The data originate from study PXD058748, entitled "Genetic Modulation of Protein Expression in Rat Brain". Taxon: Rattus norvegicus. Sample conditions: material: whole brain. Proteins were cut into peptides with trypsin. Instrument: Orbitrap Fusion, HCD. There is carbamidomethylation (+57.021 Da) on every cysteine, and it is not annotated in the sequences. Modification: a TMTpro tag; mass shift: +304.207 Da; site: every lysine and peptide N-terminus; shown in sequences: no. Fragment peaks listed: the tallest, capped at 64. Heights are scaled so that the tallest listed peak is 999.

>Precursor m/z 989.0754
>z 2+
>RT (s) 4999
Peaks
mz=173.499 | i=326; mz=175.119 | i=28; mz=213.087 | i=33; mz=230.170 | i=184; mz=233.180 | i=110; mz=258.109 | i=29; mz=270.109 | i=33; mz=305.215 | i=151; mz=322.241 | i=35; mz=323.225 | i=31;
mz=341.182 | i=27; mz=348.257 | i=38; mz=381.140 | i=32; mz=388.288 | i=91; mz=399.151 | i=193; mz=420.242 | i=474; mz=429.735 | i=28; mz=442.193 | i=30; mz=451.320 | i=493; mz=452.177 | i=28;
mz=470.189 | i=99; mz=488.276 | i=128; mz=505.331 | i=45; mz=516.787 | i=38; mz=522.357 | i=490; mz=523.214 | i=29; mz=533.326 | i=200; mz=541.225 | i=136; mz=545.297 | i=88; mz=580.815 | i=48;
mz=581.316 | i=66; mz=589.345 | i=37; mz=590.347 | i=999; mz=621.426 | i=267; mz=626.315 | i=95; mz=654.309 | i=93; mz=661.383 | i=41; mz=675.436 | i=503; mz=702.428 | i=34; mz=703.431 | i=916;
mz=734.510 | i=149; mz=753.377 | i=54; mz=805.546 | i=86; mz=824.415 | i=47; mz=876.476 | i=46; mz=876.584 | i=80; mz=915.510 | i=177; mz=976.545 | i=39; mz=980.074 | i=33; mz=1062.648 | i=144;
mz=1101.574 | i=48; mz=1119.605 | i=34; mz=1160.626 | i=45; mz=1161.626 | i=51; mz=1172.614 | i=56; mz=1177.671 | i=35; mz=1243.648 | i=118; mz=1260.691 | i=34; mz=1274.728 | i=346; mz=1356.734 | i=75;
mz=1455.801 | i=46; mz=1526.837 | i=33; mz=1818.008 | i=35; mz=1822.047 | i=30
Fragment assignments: y1 (451.320); y2 (522.357); y3 (621.426); y4 (734.510); y5 (805.546); y6 (876.584); y8 (1062.648); y9 (1177.671); y9++ (589.345); y10 (1274.728); b1 (420.242); b2 (533.326); b3 (590.347); b4 (703.431); b6 (915.510); b8 (1101.574); b9 (1172.614); b10 (1243.648); b11 (1356.734); b12 (1455.801); b13 (1526.837); a2 (505.331); a4 (675.436); precursor-H2O++ (980.074); internal PD (213.087); internal GEA (258.109); internal PDG (270.109); internal PDGE (399.151); internal PDGEA (470.189); internal PDGEAA (541.225); cleaved tag (305.215)
Peptide candidates:
* DLGIPDGEAALVAK [0.99]
Mods: only the fixed ones; Monoisotopic mass: 1976.1439 Da; Error: -3.9 ppm; Cleavages seen: 12 of 13; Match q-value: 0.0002; Measured neutral mass: 1976.136 Da; Residues whose order the peaks leave open: G7-E8